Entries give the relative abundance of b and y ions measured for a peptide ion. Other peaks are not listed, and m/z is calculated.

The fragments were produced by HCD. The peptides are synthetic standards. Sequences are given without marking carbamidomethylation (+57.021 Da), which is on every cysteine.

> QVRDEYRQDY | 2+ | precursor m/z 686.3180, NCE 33
{182.081, 5} "y1"
{297.108, 5} "y2"
{474.238, 15} "b7(2+)"
{499.262, 15} "b4"
{538.268, 10} "b8(2+)"
{581.268, 10} "y4"
{595.781, 100} "b9(2+)"
{628.305, 20} "b5"
{744.331, 25} "y5"
{791.368, 5} "b6"
{873.374, 10} "y6"
{988.401, 10} "y7"

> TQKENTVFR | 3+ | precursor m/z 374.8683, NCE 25
{175.119, 30} "y1"
{230.114, 12} "b2"
{322.187, 100} "y2"
{351.674, 6} "b6(2+)"
{421.256, 45} "y3"
{447.246, 39} "y7(2+)"
{487.251, 6} "b4"
{511.275, 12} "y8(2+)"
{522.303, 18} "y4"
{601.294, 3} "b5"
{636.346, 12} "y5"
{702.342, 6} "b6"
{765.389, 15} "y6"

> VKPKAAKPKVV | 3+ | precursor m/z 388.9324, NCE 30
{118.086, 12} "y1"
{217.155, 11} "y2"
{228.171, 13} "b2"
{298.200, 3} "b6(2+)"
{325.223, 12} "b3"
{362.247, 8} "b7(2+)"
{410.774, 41} "b8(2+)"
{420.787, 19} "y8(2+)"
{442.302, 32} "y4"
{453.318, 4} "b4"
{469.313, 100} "y9(2+)"
{474.821, 9} "b9(2+)"
{524.355, 8} "b5"
{533.361, 27} "y10(2+)"
{570.397, 6} "y5"
{595.393, 19} "b6"
{641.434, 7} "y6"
{712.472, 43} "y7"
{723.488, 8} "b7"
{820.540, 9} "b8"
{840.567, 8} "y8"

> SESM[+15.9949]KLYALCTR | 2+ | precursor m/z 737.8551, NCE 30
{175.119, 15} "y1"
{217.082, 13} "b2"
{276.167, 6} "y2"
{304.114, 12} "b3"
{436.197, 18} "y3"
{451.149, 6} "b4"
{512.784, 16} "y8(2+)"
{549.281, 17} "y4"
{586.302, 15} "y9(2+)"
{620.318, 46} "y5"
{629.818, 37} "y10(2+)"
{692.328, 18} "b6"
{783.382, 100} "y6"
{896.466, 87} "y7"
{1024.561, 31} "y8"

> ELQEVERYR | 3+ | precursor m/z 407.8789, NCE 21
{175.119, 2} "y1"
{243.134, 2} "b2"
{247.645, 4} "y3(2+)"
{312.167, 17} "y4(2+)"
{361.701, 34} "y5(2+)"
{426.222, 100} "y6(2+)"
{490.251, 88} "y7(2+)"
{546.793, 7} "y8(2+)"

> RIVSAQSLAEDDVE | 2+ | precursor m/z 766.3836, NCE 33
{148.060, 35} "y1"
{247.129, 33} "y2"
{270.192, 6} "b2"
{362.156, 2} "y3"
{369.261, 29} "b3"
{371.714, 19} "b7(2+)"
{428.256, 13} "b8(2+)"
{456.293, 10} "b4"
{463.775, 20} "b9(2+)"
{477.183, 3} "y4"
{527.330, 20} "b5"
{606.225, 2} "y5"
{655.389, 46} "b6"
{677.262, 2} "y6"
{742.421, 46} "b7"
{855.505, 73} "b8"
{926.542, 54} "b9"
{1055.584, 25} "b10"
{1170.611, 16} "b11"
{1285.638, 100} "b12"
{1384.707, 3} "b13"

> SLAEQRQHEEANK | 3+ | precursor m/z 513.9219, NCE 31
{147.113, 10} "y1"
{201.123, 20} "b2"
{261.156, 4} "y2"
{272.160, 4} "b3"
{332.193, 4} "y3"
{461.235, 2} "y4"
{475.744, 1} "b8(2+)"
{506.252, 2} "y8(2+)"
{570.281, 13} "y9(2+)"
{590.278, 2} "y5"
{604.786, 5} "b10(2+)"
{634.803, 19} "y10(2+)"
{640.305, 5} "b11(2+)"
{670.321, 100} "y11(2+)"
{697.326, 5} "b12(2+)"
{726.863, 4} "y12(2+)"

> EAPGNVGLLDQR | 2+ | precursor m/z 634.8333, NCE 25
{201.087, 2} "b2"
{303.178, 9} "y2"
{418.204, 3} "y3"
{531.289, 5} "y4"
{534.793, 100} "y10(2+)"
{568.273, 2} "b6"
{570.312, 2} "y11(2+)"
{644.373, 2} "y5"
{701.394, 19} "y6"
{800.462, 4} "y7"
{914.505, 2} "y8"
{971.527, 3} "y9"
{1068.580, 5} "y10"